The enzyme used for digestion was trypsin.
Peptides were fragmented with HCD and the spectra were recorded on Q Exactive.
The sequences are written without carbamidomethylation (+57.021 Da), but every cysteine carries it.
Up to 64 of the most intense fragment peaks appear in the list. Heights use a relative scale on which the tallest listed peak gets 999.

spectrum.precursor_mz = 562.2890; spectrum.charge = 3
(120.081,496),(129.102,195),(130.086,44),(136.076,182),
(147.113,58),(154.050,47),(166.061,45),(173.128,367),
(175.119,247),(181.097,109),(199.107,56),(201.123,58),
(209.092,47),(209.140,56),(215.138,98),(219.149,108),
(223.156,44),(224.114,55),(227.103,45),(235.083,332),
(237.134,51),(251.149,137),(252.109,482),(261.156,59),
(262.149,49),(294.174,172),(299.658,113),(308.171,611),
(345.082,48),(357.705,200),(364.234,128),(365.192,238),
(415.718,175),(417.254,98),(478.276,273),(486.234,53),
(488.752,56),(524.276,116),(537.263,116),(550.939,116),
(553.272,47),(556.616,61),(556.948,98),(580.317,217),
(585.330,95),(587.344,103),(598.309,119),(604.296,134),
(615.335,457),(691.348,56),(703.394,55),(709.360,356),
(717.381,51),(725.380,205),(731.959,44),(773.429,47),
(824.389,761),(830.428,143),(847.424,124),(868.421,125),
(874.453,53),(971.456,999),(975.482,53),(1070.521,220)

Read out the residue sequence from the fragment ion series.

Precursor m/z = 562.2890, charge = 3+, neutral mass = 1683.845 Da.

Stepping through the y ions from the C-terminus, beginning from water plus a proton (19.018):
y1 175.119: +156.101 = R
y 417.254: +242.135 = a gap, perhaps E + L/I, or K + N
y 580.317: +163.063 = Y
y 709.360: +129.043 = E
y 824.389: +115.029 = D
y 971.456: +147.067 = F
y 1070.521: +99.065 = V
Mass difference, last y ion to MH+: 614.33 = a gap of unknown composition

b series, N-terminal residue first, counted from a proton (1.007):
b2 252.109: +251.102 = a gap, perhaps H + N
b3 365.192: +113.083 = L/I
b4 478.276: +113.084 = L/I
b5 615.335: +137.059 = H

Reading, N- to C-terminus: [251.102]LLHVFDEY[242.135]R (unresolved stretches are given as masses). Mass does not tell L from I, so L stands for either.

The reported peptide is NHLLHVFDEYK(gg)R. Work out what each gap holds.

NH accounts for the 251.102 gap (calc. 251.102).
K(gg) accounts for the 242.135 gap (calc. 242.138).
Peptide mass: 1683.848 Da (calculated).

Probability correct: 0.99
Ion assignments: 120.081 imm(F); 136.076 imm(Y); 175.119 y1; 209.140 internal HV-28; 223.156 internal HL-28; 224.114 a2; 235.083 b2-17; 237.134 internal HV; 251.149 internal HL; 252.109 b2; 299.658 b5-17^2+; 308.171 b5^2+; 357.705 b6^2+; 364.234 internal HLL; 365.192 b3; 417.254 y2; 478.276 b4; 486.234 y6^2+; 488.752 b8^2+; 524.276 y11^3+; 553.272 b9^2+; 556.616 prec-17^3+; 556.948 prec-17^3+ 13C; 580.317 y3; 587.344 a5; 598.309 b5-17; 604.296 y8^2+; 615.335 b5; 691.348 y4-18; 709.360 y4; 717.381 y10^2+; 824.389 y5; 971.456 y6; 1070.521 y7